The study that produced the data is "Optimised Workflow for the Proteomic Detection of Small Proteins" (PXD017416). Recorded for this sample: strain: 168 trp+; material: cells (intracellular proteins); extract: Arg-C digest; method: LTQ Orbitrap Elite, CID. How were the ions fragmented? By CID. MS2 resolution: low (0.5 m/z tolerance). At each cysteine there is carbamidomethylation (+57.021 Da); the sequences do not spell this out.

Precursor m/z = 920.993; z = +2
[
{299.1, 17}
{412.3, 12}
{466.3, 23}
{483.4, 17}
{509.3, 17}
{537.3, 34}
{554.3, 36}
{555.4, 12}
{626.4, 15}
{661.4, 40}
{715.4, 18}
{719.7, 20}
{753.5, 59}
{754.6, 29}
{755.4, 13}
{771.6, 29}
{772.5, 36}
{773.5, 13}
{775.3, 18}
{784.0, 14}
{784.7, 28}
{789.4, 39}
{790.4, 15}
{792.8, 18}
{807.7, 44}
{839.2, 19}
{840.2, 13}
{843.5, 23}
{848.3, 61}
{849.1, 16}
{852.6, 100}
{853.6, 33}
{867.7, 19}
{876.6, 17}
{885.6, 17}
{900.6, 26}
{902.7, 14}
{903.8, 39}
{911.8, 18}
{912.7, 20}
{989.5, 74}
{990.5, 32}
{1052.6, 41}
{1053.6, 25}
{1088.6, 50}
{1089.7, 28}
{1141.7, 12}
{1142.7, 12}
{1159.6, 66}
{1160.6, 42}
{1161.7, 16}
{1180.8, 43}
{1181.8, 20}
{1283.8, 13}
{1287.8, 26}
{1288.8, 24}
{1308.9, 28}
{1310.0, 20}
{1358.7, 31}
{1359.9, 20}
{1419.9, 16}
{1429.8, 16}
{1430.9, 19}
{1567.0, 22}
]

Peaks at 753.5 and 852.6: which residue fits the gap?
The residue matching the gap of 99.1 is valine (V), residue mass 99.1.

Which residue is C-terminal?
Alanine [A].

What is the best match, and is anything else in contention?
NLALAAKAVAEQKEEQGA
Est. probability: 0.99
Runners-up: none

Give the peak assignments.
661.4 = y6; 789.4 = y7; 989.5 = y9; 1088.6 = y10; 1159.6 = y11; 1287.8 = y12; 1358.7 = y13; 1429.8 = y14; 715.4 = y14^2; 807.7 = y16^2; 412.3 = b4; 483.4 = b5; 554.3 = b6; 753.5 = b8; 852.6 = b9; 1052.6 = b11; 1180.8 = b12; 1308.9 = b13; 719.7 = b14^2; 1567.0 = b15; 784.0 = b15^2; 848.3 = b16^2; 876.6 = b17^2; 466.3 = b5-NH3; 537.3 = b6-NH3; 1419.9 = b14-H2O; 555.4 = b6 M+1; 754.6 = b8 M+1; 790.4 = y7 M+1; 853.6 = b9 M+1; 990.5 = y9 M+1; 1053.6 = b11 M+1; 1089.7 = y10 M+1; 1160.6 = y11 M+1; 1181.8 = b12 M+1; 1288.8 = y12 M+1; 1310.0 = b13 M+1; 1359.9 = y13 M+1

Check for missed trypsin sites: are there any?
The number of missed sites is 2: after K7 and K13.

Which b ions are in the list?
b4, b5, b6, b8, b9, b11, b12, b13, b14, b15, b16 and b17.

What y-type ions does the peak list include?
y6, y7, y9, y10, y11, y12, y13, y14 and y16.

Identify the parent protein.
Large ribosomal subunit protein uL10 (rplJ, P42923), residues 149 to 166.